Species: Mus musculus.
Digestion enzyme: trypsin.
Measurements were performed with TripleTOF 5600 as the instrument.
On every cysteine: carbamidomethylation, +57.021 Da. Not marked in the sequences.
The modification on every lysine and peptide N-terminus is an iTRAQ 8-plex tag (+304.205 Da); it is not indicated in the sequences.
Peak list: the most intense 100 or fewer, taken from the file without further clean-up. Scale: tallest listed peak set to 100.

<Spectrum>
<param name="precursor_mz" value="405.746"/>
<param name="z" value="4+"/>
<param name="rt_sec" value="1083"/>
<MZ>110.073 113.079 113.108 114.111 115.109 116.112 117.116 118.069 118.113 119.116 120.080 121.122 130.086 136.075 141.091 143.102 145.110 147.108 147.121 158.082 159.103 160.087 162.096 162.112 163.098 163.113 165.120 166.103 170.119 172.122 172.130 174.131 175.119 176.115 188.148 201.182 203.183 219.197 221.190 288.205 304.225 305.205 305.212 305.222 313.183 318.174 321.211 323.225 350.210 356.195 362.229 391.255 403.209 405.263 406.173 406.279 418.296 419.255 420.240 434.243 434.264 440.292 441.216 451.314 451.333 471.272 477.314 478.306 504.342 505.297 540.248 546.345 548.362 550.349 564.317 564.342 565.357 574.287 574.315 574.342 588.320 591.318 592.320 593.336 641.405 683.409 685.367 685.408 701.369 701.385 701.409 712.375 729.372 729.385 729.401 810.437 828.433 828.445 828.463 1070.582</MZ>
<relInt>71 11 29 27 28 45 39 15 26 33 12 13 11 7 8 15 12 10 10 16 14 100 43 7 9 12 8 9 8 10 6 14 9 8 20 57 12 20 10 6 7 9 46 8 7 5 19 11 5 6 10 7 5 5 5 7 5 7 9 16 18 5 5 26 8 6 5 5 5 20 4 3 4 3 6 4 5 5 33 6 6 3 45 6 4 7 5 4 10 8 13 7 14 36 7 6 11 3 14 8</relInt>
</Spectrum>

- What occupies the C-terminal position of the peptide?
  K = lysine.

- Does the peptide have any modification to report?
  Modifications to report: none.

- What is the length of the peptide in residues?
  Its length is 9 residues.

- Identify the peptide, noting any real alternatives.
    EASHVLEVK (confidence 0.99)

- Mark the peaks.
  110.073: immonium H, 113.108: reporter, 114.111: reporter, 115.109: reporter, 116.112: reporter, 117.116: reporter, 118.113: reporter, 119.116: reporter, 121.122: reporter, 305.212: tag ion, 356.195: b(4)-H2O²⁺, 451.314: y(1), 471.272: b(6)²⁺, 505.297: b(2), 574.315: b(3)-H2O, 592.320: b(3), 701.385: a(4), 729.385: b(4), 810.437: b(5)-H2O, 828.445: b(5), 1070.582: b(7)

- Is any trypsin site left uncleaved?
  None were missed.

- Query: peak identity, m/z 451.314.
  m/z 451.314, ion y(1), the last residue (K), charge 1+.

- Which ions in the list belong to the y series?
  y1.